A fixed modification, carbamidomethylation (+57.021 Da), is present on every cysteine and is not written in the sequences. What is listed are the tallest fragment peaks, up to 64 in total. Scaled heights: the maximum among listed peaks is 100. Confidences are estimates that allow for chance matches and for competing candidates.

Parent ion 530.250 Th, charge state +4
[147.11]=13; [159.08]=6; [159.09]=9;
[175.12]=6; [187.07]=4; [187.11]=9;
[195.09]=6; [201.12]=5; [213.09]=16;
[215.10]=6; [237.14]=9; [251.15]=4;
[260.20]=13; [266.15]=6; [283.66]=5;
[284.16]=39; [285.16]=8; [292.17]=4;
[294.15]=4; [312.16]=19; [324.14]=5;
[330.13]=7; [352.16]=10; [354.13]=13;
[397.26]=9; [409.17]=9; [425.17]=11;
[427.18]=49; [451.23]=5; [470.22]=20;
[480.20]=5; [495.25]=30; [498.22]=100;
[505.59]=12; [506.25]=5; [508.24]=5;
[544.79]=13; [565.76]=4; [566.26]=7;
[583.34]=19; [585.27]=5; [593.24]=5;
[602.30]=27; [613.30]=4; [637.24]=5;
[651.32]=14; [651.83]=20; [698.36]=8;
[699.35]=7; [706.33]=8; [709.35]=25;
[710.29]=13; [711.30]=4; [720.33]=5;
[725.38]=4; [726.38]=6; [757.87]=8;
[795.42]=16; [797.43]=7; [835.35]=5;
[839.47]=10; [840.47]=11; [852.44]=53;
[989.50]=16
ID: (+42.01)-M(+15.99)DIDAPDVDVHGPDWHLK - 0.90
Elemental formula: C93H136N24O31S
Calculated monoisotopic mass: 2116.9524 Da
Matched intensity: 48%
Measured neutral mass: 2116.971 Da
Marked peaks:
mz,ion
147.11,y1
159.09,immonium W
260.20,y2
283.66,y4-NH3++
292.17,y4++
312.16,int PDV
330.13,int DVD
352.16,int DVH
397.26,y3
427.18,int PDVD
451.23,int VDVH
495.25,y8++
505.59,y13+++
544.79,y9++
583.34,y4
602.30,y10++
651.83,y11++
698.36,y5
709.35,y12++
757.87,y13++
795.42,y6
852.44,y7
989.50,y8

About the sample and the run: Organism of origin: Homo sapiens. Experimental condition: material: lung tissue; clinical group: lung adenocarcinoma tumor; method: nanoLC-MS/MS, Q Exactive Plus, data-dependent, label-free. Proteins were proteolysed with trypsin. Fragmentation was done with HCD.